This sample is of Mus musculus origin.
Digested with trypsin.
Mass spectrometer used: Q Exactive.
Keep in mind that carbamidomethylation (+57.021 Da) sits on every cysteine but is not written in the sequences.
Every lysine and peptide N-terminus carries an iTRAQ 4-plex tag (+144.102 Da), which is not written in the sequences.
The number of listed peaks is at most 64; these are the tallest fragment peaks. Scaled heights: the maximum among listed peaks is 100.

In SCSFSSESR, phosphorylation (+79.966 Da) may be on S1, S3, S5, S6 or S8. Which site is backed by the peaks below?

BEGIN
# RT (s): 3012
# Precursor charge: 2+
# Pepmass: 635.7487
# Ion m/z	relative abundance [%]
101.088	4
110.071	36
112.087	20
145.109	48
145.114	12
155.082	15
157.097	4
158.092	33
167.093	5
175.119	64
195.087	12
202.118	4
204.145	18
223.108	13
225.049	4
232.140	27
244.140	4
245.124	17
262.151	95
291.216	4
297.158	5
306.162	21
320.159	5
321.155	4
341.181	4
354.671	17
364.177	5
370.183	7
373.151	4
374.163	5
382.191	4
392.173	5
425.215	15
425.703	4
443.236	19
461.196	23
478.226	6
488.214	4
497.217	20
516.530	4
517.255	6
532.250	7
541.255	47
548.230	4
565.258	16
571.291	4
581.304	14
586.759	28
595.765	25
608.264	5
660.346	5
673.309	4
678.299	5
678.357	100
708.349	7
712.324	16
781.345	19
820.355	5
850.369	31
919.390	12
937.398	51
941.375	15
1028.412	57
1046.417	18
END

S3 bears the modification, and the peptide is SCS[Phospho]FSSESR. The assignment to S3 agrees with b1 at 232.140 and b2 at 392.173, while the assignment to S1 does not. It is S3, and not S5, that fits y5 at 565.258 and y6 at 712.324. Compatible with y4 at 478.226, y5 at 565.258 and y6 at 712.324: S3. Not compatible: S6.

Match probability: 0.99
Explained peaks: Imm-R-NH3 = 112.087, whole tag = 145.109, y1-NH3 = 158.092, y1 = 175.119, a1 = 204.145, b1 = 232.140, y2-H2O = 244.140, y2-NH3 = 245.124, y2 = 262.151, a2 = 364.177, b2-H2O = 374.163, b2 = 392.173, b3-H3PO4 = 461.196, y4 = 478.226, y5-NH3 = 548.230, y5 = 565.258, p-H3PO4²⁺ = 586.759, b4-H3PO4 = 608.264, y6 = 712.324, y7-H3PO4 = 781.345, y8-H3PO4 = 941.375